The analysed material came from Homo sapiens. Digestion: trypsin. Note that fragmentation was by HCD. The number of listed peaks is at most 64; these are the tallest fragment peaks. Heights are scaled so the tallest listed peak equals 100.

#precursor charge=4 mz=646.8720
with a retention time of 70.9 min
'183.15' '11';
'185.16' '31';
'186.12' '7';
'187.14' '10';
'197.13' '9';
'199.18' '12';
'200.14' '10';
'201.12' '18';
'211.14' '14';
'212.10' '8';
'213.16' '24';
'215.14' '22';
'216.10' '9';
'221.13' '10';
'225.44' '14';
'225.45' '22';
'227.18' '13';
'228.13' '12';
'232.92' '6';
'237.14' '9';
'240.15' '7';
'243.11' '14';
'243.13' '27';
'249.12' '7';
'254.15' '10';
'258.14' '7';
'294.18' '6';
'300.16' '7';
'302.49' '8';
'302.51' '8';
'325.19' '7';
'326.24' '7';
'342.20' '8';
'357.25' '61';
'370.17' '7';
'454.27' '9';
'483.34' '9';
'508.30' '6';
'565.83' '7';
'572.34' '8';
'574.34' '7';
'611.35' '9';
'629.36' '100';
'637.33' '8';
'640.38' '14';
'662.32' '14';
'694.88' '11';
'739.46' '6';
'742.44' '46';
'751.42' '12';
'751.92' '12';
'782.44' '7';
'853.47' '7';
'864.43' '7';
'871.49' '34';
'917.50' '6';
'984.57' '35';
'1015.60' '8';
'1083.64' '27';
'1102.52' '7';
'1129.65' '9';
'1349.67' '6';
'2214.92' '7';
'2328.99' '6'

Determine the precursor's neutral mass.
The neutral mass is 2583.459 Da, from (m/z − 1.00728) × 4.

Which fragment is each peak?
357.25 y3+
572.34 y5+
629.36 y6+
742.44 y7+
871.49 y8+
984.57 y9+
1083.64 y10+
483.34 b4+
1015.60 b9+
508.30 b9++
1129.65 b10+
694.88 b12++
751.42 b13++
454.27 y4-NH3+
611.35 y6-H2O+
853.47 y8-H2O+
183.15 internal PL-CO
185.16 internal IV-CO
200.14 internal LN-CO
201.12 internal VT
211.14 internal PL
212.10 internal NP
213.16 internal IV
215.14 internal IE-CO
216.10 internal TN
221.13 internal TF-CO
228.13 internal LN
243.11 internal NQ
243.13 internal IE
249.12 internal TF
300.16 internal ELG
325.19 internal NPL
326.24 internal IVI
342.20 internal VIE
370.17 internal GTNP
751.92 b13++ isotope

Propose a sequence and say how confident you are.
VRKVTFNGLNQMIVIELGTNPLK
Match probability: 99%

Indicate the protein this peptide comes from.
Decorin (DCN, P07585), residues 165 to 187.

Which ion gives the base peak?
That's y6+ at m/z 629.36, in other words the last 6 residues (GTNPLK), charge 1+.

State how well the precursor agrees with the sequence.
Calc. m/z 646.8715, error +0.7 ppm.

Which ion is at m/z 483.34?
The peak at m/z 483.34 is assigned to b4+, which represents the first 4 residues (VRKV), charge 1+.